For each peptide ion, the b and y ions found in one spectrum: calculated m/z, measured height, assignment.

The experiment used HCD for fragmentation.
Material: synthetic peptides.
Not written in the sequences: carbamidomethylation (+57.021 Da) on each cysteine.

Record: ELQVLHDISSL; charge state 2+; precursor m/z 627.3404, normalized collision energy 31
132.102 72 y_1
219.134 100 y_2
243.134 14 b_2
306.166 16 y_3
371.193 27 b_3
671.336 22 y_6
720.404 15 b_6
784.420 24 y_7
835.431 46 b_7
883.488 19 y_8
948.515 33 b_8
1011.547 19 y_9
1035.547 22 b_9

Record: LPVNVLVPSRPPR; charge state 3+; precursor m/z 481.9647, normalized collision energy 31
175.119 3 y_1
211.144 9 b_2
310.213 2 b_3
355.209 7 y_6++
369.224 4 y_3
404.743 9 y_7++
461.285 24 y_8++
510.819 18 y_9++
523.324 2 b_5
567.841 100 y_10++
617.375 63 y_11++
665.901 33 y_12++
709.410 11 y_6
808.479 3 y_7
921.563 2 y_8

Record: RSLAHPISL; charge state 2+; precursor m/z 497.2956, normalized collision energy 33
110.071 4 imm H
132.102 1 y_1
219.134 5 y_2
283.164 29 b_5++
283.668 5 y_5++
331.690 15 b_6++
388.232 14 b_7++
428.262 10 b_4
429.271 12 y_4
431.748 8 b_8++
565.320 100 b_5
566.330 22 y_5
775.457 1 b_7